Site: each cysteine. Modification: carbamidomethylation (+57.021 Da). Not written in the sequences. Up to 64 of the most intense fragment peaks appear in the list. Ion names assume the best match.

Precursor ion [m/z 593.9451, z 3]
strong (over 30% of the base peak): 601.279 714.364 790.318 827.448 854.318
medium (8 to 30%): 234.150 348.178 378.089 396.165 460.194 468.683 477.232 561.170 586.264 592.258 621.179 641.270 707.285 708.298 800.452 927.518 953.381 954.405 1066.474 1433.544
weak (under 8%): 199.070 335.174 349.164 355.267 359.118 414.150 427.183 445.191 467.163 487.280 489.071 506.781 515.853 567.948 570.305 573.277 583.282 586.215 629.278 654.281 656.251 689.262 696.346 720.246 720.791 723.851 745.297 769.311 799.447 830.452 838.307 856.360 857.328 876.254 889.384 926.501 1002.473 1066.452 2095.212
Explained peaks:
mz,ion
477.232,y4
592.258,y5 +D
707.285,y6 +D
854.318,y7 +M(ox)
953.381,y8 +V
1066.474,y9 +L
601.279,b5
714.364,b6 +I
827.448,b7 +L
926.501,b8 +V
689.262,y6-H2O
790.318,y7-CH4SO
889.384,y8-CH4SO
468.683,y8-NH3++
1002.473,y9-CH4SO
583.282,b5-H2O
696.346,b6-H2O
359.118,int(DDQ)
Shortlist:
- KLEDDILVM(ox)DDQN(deam)SK [high, 95%]
Elemental formula: C73H122N18O31S; Theoretical neutral mass: 1778.8244 Da; Precursor mass error: -6.1 ppm; Explained intensity: 57%; Bonds covered: 7 of 14; Species: Mus musculus; Observed mass: 1778.813 Da

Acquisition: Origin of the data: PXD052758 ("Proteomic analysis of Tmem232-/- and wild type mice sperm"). The sample is from Mus musculus. Experimental condition: material: sperm from caudal epididymis; time: 8 weeks old; multiplexed genotypes: Tmem232 knockout and wild type. Enzymatic digestion was performed using trypsin. The measurements were made on timsTOF Pro. Where isotope peaks gave a fragment's charge, it was converted to its singly charged m/z.